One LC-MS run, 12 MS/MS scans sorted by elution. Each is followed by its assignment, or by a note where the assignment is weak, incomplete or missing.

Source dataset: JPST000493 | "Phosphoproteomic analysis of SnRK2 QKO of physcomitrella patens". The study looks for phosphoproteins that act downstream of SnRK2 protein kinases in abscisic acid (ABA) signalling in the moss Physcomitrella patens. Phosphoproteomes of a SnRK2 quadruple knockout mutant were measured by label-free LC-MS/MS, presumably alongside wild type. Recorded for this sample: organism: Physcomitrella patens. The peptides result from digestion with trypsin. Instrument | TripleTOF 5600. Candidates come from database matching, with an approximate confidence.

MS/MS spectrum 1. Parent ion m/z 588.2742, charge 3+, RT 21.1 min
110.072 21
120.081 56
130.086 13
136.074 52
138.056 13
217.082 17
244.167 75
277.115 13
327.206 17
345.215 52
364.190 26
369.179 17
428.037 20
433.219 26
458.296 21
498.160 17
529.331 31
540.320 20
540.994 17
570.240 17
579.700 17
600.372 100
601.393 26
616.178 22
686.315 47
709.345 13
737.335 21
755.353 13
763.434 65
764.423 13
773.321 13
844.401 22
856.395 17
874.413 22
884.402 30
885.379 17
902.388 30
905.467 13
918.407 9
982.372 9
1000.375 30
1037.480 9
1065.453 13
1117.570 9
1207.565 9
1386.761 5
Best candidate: FERPS[+79.9663]SSEYAAITPK
Est. probability: 0.45
Close rivals: FERPSS[+79.9663]SEYAAITPK - 0.45; FERPSSS[+79.9663]EYAAITPK - 0.05
These differ only in where the modification sits.
Peak identities for the first candidate: 120.081 -> imm F, 130.086 -> y1-NH3, 136.074 -> imm Y, 217.082 -> int(SE), 244.167 -> y2, 277.115 -> b2, 327.206 -> y3-H2O, 345.215 -> y3, 433.219 -> b3, 458.296 -> y4, 529.331 -> y5, 600.372 -> y6, 686.315 -> b6-H3PO4, 763.434 -> y7, 902.388 -> b8-H3PO4, 982.372 -> b8-H2O, 1000.375 -> b8, 1065.453 -> b9-H3PO4

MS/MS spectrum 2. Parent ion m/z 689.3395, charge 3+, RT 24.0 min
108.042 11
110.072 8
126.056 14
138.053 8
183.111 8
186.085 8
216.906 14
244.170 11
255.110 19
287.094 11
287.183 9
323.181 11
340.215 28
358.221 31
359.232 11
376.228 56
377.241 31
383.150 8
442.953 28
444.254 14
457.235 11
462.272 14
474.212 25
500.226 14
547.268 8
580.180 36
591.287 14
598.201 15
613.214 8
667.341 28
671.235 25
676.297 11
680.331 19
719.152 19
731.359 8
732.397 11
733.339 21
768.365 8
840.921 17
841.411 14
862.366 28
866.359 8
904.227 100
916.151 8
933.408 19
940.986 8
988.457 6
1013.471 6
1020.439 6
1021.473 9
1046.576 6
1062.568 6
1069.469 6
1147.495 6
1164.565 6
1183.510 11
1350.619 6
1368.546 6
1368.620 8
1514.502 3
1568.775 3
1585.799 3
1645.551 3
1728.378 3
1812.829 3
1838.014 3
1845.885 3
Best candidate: ANSLAQLGKYSAEGEAEEAK
Est. probability: 0.99
Close rivals: none found
Chemical formula: C87H140N24O34
Peak identities: 186.085 -> b2, 255.110 -> b3-H2O, 457.235 -> b5, 547.268 -> y5, 667.341 -> b13 2+, 676.297 -> y13-NH3 2+, 733.339 -> y7, 840.921 -> y16 2+, 862.366 -> y8, 933.408 -> y9, 1020.439 -> y10, 1046.576 -> b10, 1183.510 -> y11, 1350.619 -> y13-H2O, 1368.620 -> y13

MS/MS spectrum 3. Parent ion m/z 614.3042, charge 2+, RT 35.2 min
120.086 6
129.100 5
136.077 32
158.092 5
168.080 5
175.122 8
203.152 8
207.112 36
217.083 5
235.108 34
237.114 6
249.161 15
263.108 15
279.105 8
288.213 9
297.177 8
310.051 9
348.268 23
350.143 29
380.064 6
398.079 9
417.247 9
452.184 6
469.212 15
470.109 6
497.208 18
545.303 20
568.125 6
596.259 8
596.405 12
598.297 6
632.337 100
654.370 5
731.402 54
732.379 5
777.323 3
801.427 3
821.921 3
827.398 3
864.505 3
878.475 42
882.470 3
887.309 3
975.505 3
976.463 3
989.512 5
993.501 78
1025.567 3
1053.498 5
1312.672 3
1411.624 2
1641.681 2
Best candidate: AYDFVSQEIR
Est. probability: 0.99
Close rivals: none found
Chemical formula: C55H82N14O18
Peak identities: 136.077 -> imm Y, 158.092 -> y1-NH3, 175.122 -> y1, 207.112 -> a2, 235.108 -> b2, 417.247 -> y3, 469.212 -> a4, 497.208 -> b4, 545.303 -> y4, 632.337 -> y5, 731.402 -> y6, 878.475 -> y7, 975.505 -> y8-H2O, 976.463 -> y8-NH3, 993.501 -> y8, 1053.498 -> b9

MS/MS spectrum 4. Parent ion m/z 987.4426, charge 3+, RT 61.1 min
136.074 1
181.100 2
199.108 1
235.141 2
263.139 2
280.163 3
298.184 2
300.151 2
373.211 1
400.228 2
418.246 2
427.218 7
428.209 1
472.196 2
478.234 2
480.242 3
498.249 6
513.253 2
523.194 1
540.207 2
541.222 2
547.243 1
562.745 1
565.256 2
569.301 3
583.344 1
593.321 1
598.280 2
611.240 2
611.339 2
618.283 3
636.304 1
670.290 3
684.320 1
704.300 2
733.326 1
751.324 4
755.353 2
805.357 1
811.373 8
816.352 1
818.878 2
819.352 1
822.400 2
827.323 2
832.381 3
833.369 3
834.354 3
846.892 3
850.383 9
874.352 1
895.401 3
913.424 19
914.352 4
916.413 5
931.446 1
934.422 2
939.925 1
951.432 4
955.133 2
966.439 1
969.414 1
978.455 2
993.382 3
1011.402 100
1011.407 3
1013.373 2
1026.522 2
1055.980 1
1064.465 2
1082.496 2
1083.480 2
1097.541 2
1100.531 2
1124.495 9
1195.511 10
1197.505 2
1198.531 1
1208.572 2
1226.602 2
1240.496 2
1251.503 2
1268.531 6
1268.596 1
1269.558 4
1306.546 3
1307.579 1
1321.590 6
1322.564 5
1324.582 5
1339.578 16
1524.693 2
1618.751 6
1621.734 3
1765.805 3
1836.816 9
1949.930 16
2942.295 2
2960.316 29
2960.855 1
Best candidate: VYNTSADVTMDAAPTVEAIPSTDAS[+79.9663]PEK
Est. probability: 0.99
Close rivals: none found
Chemical formula: C122H195N30O51PS
Peak identities: 136.074 -> imm Y, 199.108 -> int(PT), 235.141 -> a2, 263.139 -> b2, 373.211 -> y3, 427.218 -> int(PTVE), 478.234 -> b4, 540.207 -> y4, 547.243 -> b5-H2O, 562.745 -> y10 2+, 565.256 -> b5, 611.240 -> y5, 611.339 -> int(PTVEAI), 618.283 -> b6-H2O, 636.304 -> b6, 733.326 -> b7-H2O, 751.324 -> b7, 811.373 -> y15 2+, 822.400 -> a8, 827.323 -> y7, 832.381 -> b8-H2O, 833.369 -> b8-NH3, 846.892 -> y16 2+, 850.383 -> b8, 913.424 -> y9-H3PO4, 914.352 -> y8, 934.422 -> b9-NH3, 939.925 -> y18 2+, 951.432 -> b9, 993.382 -> y9-H2O, 1011.402 -> y9, 1026.522 -> y10-H3PO4, 1055.980 -> y20 2+, 1064.465 -> b10-H2O, 1082.496 -> b10, 1097.541 -> y11-H3PO4, 1124.495 -> y10, 1195.511 -> y11, 1197.505 -> b11, 1198.531 -> y23 2+, 1226.602 -> y12-H3PO4, 1251.503 -> b12-NH3, 1268.531 -> b12, 1306.546 -> y12-H2O, 1321.590 -> b13-H2O, 1322.564 -> b13-NH3, 1324.582 -> y12, 1339.578 -> b13, 1524.693 -> y14, 1618.751 -> b16-H2O, 1621.734 -> y15, 1765.805 -> b17, 1836.816 -> b18, 1949.930 -> b19, 2960.316 -> p

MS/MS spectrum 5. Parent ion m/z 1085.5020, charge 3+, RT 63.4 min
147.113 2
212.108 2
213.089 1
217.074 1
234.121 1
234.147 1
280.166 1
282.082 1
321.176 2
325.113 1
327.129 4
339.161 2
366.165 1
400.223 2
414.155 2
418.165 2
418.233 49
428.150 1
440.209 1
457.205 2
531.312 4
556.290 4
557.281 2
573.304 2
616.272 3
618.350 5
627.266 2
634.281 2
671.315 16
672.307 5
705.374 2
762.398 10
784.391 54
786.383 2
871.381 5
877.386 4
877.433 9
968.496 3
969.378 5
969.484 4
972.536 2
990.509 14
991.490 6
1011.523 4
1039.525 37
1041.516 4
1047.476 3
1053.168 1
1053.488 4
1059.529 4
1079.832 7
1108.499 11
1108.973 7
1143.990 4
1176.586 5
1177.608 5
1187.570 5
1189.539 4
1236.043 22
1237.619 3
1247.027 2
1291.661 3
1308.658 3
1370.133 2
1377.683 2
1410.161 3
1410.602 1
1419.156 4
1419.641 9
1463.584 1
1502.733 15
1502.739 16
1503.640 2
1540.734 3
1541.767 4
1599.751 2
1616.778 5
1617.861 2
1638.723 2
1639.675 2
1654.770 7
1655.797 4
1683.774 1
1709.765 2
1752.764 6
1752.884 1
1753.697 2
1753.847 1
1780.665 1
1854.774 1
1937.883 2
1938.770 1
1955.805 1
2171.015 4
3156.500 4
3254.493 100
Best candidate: RGNEVDIPSAPTAS[+79.9663]YNPNDSVLDGSSLPSSK
Est. probability: 0.95
Close rivals: none found
Chemical formula: C133H213N38O55P
Peak identities: 147.113 -> y1, 234.147 -> y2, 321.176 -> y3, 327.129 -> int(PND), 400.223 -> y4-H2O, 418.233 -> y4, 531.312 -> y5, 556.290 -> b5, 618.350 -> y6, 671.315 -> b6, 705.374 -> y7, 762.398 -> y8, 784.391 -> b7, 877.433 -> y9, 968.496 -> b9, 990.509 -> y10, 1011.523 -> a10, 1039.525 -> b10, 1079.832 -> p-NH3 3+, 1108.499 -> y21 2+, 1143.990 -> y22 2+, 1189.539 -> b22 2+, 1236.043 -> y24 2+, 1237.619 -> b12, 1247.027 -> b23 2+, 1291.661 -> y13, 1308.658 -> b13, 1370.133 -> b27-H3PO4 2+, 1377.683 -> b14-H3PO4, 1410.602 -> b27-NH3 2+, 1419.156 -> b27 2+, 1502.733 -> y15, 1540.734 -> b15-H3PO4, 1599.751 -> y16-NH3, 1616.778 -> y16, 1638.723 -> b15, 1654.770 -> b16-H3PO4, 1752.764 -> b16, 3254.493 -> p

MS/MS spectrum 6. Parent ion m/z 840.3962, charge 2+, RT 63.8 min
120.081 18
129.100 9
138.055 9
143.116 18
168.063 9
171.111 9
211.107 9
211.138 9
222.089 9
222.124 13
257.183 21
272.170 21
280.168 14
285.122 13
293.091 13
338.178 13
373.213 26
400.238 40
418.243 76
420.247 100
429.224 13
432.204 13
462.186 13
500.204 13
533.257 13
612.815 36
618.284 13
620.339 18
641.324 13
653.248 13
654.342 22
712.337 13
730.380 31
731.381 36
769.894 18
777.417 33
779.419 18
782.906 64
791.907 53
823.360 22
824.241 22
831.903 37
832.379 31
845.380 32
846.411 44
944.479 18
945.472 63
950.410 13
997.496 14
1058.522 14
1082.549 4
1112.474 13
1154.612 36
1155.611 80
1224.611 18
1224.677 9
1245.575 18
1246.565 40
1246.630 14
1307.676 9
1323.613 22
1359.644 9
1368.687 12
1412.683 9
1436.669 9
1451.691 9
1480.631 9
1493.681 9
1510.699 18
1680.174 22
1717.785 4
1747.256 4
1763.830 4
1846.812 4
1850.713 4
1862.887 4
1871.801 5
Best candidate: AVSTS[+79.9663]PIVDLEDTPR
Est. probability: 0.55
Close rivals: AVST[+79.9663]SPIVDLEDTPR - 0.20; AVS[+79.9663]TSPIVDLEDTPR - 0.15
These differ only in where the modification sits.
Peak identities for the first candidate: 143.116 -> a2, 171.111 -> b2, 272.170 -> y2, 373.213 -> y3, 730.380 -> y6, 845.380 -> y7, 944.479 -> y8, 950.410 -> b9, 1154.612 -> y10

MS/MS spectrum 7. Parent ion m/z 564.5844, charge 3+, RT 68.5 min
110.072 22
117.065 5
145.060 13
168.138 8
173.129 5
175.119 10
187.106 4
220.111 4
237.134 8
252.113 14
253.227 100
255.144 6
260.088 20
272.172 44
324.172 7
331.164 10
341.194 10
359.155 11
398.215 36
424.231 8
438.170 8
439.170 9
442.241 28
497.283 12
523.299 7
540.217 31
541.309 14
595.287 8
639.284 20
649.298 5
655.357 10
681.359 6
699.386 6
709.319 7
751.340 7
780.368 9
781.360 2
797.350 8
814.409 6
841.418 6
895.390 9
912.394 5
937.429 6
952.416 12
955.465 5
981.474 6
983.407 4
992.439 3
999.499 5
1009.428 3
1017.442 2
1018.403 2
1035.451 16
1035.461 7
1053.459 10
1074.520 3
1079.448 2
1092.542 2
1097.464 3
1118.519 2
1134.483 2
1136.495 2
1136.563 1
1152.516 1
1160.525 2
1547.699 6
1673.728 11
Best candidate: SGDVVHNADGTVTS[+79.9663]PR
Est. probability: 0.99
Close rivals: none found
Chemical formula: C65H107N22O29P
Peak identities: 110.072 -> imm H, 117.065 -> a2, 145.060 -> b2, 175.119 -> y1, 237.134 -> int(VH), 255.144 -> y2-NH3, 260.088 -> b3, 272.172 -> y2, 331.164 -> a4, 341.194 -> y3-H3PO4, 359.155 -> b4, 438.170 -> int(HNAD), 439.170 -> y3, 442.241 -> y4-H3PO4, 540.217 -> y4, 541.309 -> y5-H3PO4, 595.287 -> b6, 639.284 -> y5, 699.386 -> y7-H3PO4, 709.319 -> b7, 780.368 -> b8, 797.350 -> y7, 814.409 -> y8-H3PO4, 895.390 -> b9, 912.394 -> y8, 952.416 -> b10, 983.407 -> y9, 999.499 -> y10-H3PO4, 1035.451 -> b11-H2O, 1053.459 -> b11, 1079.448 -> y10-H2O, 1097.464 -> y10, 1136.563 -> y11-H3PO4, 1152.516 -> b12, 1547.699 -> y14

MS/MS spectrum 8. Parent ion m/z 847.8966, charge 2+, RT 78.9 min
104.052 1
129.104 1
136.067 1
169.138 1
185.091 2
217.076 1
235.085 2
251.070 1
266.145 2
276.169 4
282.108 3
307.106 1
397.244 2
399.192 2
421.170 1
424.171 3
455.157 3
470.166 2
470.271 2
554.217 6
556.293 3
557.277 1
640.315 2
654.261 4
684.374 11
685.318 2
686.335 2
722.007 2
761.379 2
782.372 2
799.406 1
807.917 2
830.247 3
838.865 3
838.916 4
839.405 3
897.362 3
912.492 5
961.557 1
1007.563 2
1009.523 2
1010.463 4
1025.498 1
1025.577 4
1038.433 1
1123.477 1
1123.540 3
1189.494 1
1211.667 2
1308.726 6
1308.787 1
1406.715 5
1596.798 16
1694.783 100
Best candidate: [+42.0106]-MDPSVLLDKPNS[+79.9663]TR
Est. probability: 0.95
Close rivals: none found
Chemical formula: C68H116N19O27PS
Peak identities: 104.052 -> imm M, 276.169 -> y2, 397.244 -> int(PSVL), 455.157 -> b4-H2O, 556.293 -> y5-H3PO4, 654.261 -> y5, 684.374 -> y6-H3PO4, 685.318 -> b6, 761.379 -> y13 2+, 799.406 -> y7-H3PO4, 912.492 -> y8-H3PO4, 1010.463 -> y8, 1025.577 -> y9-H3PO4, 1123.540 -> y9, 1211.667 -> y11-H3PO4, 1308.726 -> y12-H3PO4, 1406.715 -> y12, 1694.783 -> p

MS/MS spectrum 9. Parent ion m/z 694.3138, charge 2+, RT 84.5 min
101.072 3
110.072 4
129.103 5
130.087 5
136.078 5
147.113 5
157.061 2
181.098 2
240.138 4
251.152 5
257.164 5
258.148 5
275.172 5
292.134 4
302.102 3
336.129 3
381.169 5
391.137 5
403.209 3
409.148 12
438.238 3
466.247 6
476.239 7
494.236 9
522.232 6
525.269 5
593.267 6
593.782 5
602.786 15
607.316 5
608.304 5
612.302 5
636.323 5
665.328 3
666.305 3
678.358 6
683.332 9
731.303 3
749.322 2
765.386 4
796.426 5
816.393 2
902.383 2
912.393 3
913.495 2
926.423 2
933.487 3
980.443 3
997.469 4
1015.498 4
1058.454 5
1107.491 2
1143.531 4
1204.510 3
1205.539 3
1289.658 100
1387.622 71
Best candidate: LS[+79.9663]SSHLASSYQK
Est. probability: 0.40
Close rivals: LSSS[+79.9663]HLASSYQK - 0.35; LSS[+79.9663]SHLASSYQK - 0.20
These differ only in where the modification sits.
Peak identities for the first candidate: 101.072 -> imm Q, 110.072 -> imm H, 129.103 -> y1-H2O, 130.087 -> y1-NH3, 136.078 -> imm Y, 147.113 -> y1, 257.164 -> y2-H2O, 258.148 -> y2-NH3, 275.172 -> y2, 438.238 -> y3, 494.236 -> b5-H3PO4, 525.269 -> y4, 607.316 -> b6-H3PO4, 612.302 -> y5, 665.328 -> y6-H2O, 666.305 -> y6-NH3, 678.358 -> b7-H3PO4, 683.332 -> y6, 765.386 -> b8-H3PO4, 796.426 -> y7, 933.487 -> y8, 1015.498 -> b10-H3PO4, 1143.531 -> b11-H3PO4

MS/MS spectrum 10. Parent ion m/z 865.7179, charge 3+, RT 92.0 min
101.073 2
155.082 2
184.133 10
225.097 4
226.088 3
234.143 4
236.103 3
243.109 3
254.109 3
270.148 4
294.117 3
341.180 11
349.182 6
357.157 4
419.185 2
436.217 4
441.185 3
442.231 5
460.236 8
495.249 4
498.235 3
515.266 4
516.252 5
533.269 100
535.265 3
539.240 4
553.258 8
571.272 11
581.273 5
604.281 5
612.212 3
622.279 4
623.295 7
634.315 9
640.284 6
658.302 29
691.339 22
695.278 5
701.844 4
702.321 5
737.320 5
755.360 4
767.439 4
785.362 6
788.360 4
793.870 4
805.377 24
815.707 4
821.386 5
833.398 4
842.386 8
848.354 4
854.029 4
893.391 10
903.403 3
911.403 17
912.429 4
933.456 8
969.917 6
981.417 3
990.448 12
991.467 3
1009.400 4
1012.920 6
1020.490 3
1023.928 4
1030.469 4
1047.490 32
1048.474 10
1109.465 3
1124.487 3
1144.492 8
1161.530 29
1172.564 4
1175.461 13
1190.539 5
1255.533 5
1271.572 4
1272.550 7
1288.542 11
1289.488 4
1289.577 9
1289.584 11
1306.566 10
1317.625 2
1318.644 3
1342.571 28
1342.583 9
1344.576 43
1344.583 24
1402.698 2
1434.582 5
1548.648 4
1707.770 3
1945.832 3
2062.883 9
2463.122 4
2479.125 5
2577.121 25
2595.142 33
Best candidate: TPAATESPSS[+79.9663]PSLQNGGQNGTPSSSR
Est. probability: 0.90
Close rivals: TPAATESPS[+79.9663]SPSLQNGGQNGTPSSSR - 0.05
These differ only in where the modification sits.
Chemical formula: C100H164N33O46P
Peak identities for the first candidate: 243.109 -> int(QN), 270.148 -> b3, 341.180 -> b4, 349.182 -> y3, 419.185 -> y4-NH3, 436.217 -> y4, 442.231 -> b5, 515.266 -> y5-H2O, 533.269 -> y5, 553.258 -> b6-H2O, 571.272 -> b6, 581.273 -> y12 2+, 634.315 -> y6, 640.284 -> b7-H2O, 658.302 -> b7, 691.339 -> y7, 701.844 -> y14 2+, 755.360 -> b8, 785.362 -> y16-NH3 2+, 788.360 -> y8-NH3, 793.870 -> y16 2+, 805.377 -> y8, 842.386 -> b9, 911.403 -> b10-H3PO4, 933.456 -> y9, 990.448 -> y10, 1009.400 -> b10, 1012.920 -> y20 2+, 1030.469 -> y11-NH3, 1047.490 -> y11, 1144.492 -> y12-NH3, 1161.530 -> y12, 1175.461 -> b12-H2O, 1271.572 -> y13-H2O, 1272.550 -> y13-NH3, 1288.542 -> b13-H2O, 1289.584 -> y13, 1306.566 -> b13, 1548.648 -> b15, 2062.883 -> b21, 2595.142 -> p

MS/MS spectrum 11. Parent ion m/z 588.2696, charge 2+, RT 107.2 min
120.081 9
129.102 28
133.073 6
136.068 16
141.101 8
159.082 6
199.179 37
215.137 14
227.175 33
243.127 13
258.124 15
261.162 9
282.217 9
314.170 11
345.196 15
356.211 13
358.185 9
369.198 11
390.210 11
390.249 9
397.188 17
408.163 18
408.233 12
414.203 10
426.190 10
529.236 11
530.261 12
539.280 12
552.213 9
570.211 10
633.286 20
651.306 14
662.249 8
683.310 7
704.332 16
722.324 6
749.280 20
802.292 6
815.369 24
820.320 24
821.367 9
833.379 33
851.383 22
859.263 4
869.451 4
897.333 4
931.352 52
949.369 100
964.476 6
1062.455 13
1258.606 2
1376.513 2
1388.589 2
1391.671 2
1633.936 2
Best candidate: ILEASSS[+79.9663]FKGG
Est. probability: 0.60
Close rivals: ILEASS[+79.9663]SFKGG - 0.35
These differ only in where the modification sits.
Peak identities for the first candidate: 120.081 -> imm F, 199.179 -> a2, 227.175 -> b2, 314.170 -> int(LEA), 356.211 -> b3, 390.210 -> y4-H2O, 426.190 -> y9-H3PO4 2+, 539.280 -> p-H3PO4 2+, 651.306 -> y7-H3PO4, 662.249 -> y6, 749.280 -> y7, 820.320 -> y8, 851.383 -> y9-H3PO4, 931.352 -> y9-H2O, 949.369 -> y9, 964.476 -> y10-H3PO4, 1062.455 -> y10

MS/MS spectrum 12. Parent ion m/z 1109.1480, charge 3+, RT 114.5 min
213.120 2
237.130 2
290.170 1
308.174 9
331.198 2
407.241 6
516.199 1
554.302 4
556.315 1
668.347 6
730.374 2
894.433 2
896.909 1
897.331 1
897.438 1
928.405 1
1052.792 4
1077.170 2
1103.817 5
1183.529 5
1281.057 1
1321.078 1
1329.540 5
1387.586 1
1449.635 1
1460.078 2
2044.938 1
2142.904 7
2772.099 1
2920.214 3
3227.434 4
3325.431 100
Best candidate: AVHVFNPESSDPSSSNQQNEDEVSSRS[+79.9663]PSK
Est. probability: 0.75
Close rivals: none of these - 0.25
Peak identities: 308.174 -> b3, 331.198 -> y3, 407.241 -> b4, 554.302 -> b5, 556.315 -> y5-H3PO4, 668.347 -> b6, 730.374 -> y7-H3PO4, 894.433 -> b8, 1183.529 -> b11, 1329.540 -> y24 2+, 1460.078 -> y26 2+, 2044.938 -> y19-H3PO4, 2142.904 -> y19, 2772.099 -> y25, 2920.214 -> y27-H3PO4